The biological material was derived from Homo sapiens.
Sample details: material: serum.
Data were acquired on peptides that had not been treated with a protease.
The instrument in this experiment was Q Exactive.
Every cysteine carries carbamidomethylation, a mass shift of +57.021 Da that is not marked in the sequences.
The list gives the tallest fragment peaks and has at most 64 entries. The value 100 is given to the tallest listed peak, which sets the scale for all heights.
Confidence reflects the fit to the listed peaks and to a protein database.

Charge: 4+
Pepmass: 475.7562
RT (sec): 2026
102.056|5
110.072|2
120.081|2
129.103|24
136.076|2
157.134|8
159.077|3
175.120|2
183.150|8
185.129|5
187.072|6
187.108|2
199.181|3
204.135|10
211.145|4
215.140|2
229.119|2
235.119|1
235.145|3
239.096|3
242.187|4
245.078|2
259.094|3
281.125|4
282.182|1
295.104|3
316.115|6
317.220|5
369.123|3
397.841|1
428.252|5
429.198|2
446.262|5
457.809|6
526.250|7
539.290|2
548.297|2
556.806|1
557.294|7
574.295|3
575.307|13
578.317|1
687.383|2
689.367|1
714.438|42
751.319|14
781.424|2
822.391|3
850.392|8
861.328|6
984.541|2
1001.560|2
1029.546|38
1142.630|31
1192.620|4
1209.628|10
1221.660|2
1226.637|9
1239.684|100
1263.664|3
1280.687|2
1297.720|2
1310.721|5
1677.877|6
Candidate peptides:
* ADELKAKIDQNVEELKG	0.99
Mods: none
Chemical formula: C81H138N22O30
Theoretical neutral mass: 1898.9949 Da
Mass error: +0.4 ppm
Matched intensity: 17%
Protein: Apolipoprotein A-IV (APOA4, P06727)
Position in protein: 183-199
Taxon: Homo sapiens
Measured neutral mass: 1898.996 Da
Order not shown by the fragments: A1-D2, A6-D9, K16-G17
Ion assignments:
| m/z | ion |
|---|---|
| 102.056 | imm(E) |
| 159.077 | a2 |
| 187.072 | b2 |
| 187.108 | y2-NH3 |
| 204.135 | y2 |
| 316.115 | b3 |
| 317.220 | y3 |
| 428.252 | y4-H2O |
| 429.198 | b4 |
| 446.262 | y4 |
| 539.290 | b5-H2O |
| 556.806 | b10^2 |
| 557.294 | b5 |
| 575.307 | y5 |
| 984.541 | b9 |
| 1226.637 | b11 |